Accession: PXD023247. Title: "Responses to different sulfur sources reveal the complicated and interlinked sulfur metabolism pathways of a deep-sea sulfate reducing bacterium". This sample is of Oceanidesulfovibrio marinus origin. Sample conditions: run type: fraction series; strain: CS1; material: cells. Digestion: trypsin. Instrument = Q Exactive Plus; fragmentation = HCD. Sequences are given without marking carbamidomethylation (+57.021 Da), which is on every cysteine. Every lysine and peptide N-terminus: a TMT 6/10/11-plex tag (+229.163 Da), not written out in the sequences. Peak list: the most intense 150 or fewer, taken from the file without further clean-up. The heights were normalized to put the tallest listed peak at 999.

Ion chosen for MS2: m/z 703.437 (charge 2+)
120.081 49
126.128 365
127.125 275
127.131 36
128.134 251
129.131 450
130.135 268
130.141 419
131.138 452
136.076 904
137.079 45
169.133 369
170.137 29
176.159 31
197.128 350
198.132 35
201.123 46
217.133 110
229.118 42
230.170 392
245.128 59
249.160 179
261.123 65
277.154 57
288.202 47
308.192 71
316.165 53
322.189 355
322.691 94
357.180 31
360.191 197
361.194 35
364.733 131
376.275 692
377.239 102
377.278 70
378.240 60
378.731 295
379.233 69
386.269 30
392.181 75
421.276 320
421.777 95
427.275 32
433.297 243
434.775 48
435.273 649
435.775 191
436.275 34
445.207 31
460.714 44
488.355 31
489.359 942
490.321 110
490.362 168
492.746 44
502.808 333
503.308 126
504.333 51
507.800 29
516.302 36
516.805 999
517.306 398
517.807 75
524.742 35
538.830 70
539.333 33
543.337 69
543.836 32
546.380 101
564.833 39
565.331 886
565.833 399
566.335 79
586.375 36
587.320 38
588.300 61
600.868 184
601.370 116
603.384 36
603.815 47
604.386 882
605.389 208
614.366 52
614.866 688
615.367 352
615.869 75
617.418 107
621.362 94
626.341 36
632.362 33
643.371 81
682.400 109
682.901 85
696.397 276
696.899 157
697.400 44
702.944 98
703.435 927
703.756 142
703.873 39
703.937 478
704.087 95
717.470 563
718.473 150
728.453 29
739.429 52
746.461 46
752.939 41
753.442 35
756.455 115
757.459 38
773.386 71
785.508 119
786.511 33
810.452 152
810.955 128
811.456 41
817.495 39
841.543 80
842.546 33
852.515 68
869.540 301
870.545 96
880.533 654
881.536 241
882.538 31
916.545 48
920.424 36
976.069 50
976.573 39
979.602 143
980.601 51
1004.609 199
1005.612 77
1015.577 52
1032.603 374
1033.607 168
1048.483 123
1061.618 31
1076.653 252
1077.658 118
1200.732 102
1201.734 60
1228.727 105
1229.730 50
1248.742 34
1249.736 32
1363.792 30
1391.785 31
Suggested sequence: FIMPAIQK
Match confidence: 90%
Elemental formula: C61[13C]8H114N12[15N]2O14S
Theoretical neutral mass: 1404.8569 Da
Intensity explained: 23%
Backbone bonds with an ion: 6 of 7
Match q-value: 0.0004
Protein: Electron transfer flavoprotein subunit beta (DQK91_00990, A0A6P1ZL71)
Position in protein: 214-221
Taxon: Oceanidesulfovibrio marinus
Observed mass: 1404.859 Da
Matched peaks:
703.435  precursor^2
376.275  y1
703.937  precursor^2 13C
131.138  tag reporter
129.131  tag reporter
130.141  tag reporter
230.170  tag ion
126.128  tag reporter
127.125  tag reporter
130.135  tag reporter
128.134  tag reporter
785.508  y5
490.321  b2
617.418  y3
377.239  b1
621.362  b3
377.278  y1 13C
504.333  y2
120.081  imm(F)
916.545  y6
127.131  tag reporter
786.511  y5 13C
Further peaks fit a co-eluting peptide: RQEILYPVYLDLK (3+, m/z 703.42): y2 489.359, y3 604.386, b3 643.371, y4 717.470, b4 756.455, b5 869.540, y5 880.533, y6 979.602, b6 1032.603, y7 1076.653, b8 1228.727, b9 1391.785